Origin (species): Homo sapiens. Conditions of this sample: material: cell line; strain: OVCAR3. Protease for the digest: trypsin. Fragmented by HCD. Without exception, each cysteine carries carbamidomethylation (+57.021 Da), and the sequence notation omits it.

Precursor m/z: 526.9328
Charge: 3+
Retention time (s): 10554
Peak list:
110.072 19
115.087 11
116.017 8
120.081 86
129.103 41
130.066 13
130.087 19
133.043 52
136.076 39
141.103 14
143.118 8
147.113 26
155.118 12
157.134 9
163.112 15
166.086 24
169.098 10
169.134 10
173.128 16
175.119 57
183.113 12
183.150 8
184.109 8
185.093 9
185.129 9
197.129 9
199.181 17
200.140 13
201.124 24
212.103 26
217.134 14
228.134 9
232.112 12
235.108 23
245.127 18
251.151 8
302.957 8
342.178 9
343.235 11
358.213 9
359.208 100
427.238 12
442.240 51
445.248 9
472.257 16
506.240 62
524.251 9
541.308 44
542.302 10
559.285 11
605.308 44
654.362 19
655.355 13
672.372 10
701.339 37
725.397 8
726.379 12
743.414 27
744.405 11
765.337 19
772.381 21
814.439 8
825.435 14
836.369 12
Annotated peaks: {"imm. F": 120.081, "imm. C(cam)": 133.043, "int. LA-CO": 157.134, "int. LS-CO": 173.128, "y1+": 175.119, "int. LS-H2O": 183.113, "a2+": 184.109, "int. PS": 185.093, "int. LA": 185.129, "int. LS": 201.124, "b2+": 212.103, "y2-NH3+": 245.127, "y3-NH3+": 342.178, "int. PFL": 358.213, "y3+": 359.208, "y4-CH4SO+": 442.240, "int. PFLS": 445.248, "b4+": 472.257, "y4+": 506.240, "y5-CH4SO+": 541.308, "b5+": 559.285, "y5+": 605.308, "b6-H2O+": 654.362, "b6-NH3+": 655.355, "b6+": 672.372, "y6-CH4SO+": 701.339, "b7-H2O+": 725.397, "b7-NH3+": 726.379, "b7+": 743.414, "y6+": 765.337, "y7-CH4SO+": 772.381, "b8+": 814.439, "y7+": 836.369}
Candidate peptides:
- NPFLSLAACVM[+15.9949]PSR [99%]
Elemental formula: C68H111N19O20S2
Calculated monoisotopic mass: 1577.7694 Da
Matched intensity: 66%
Backbone bonds with an ion: 10 of 13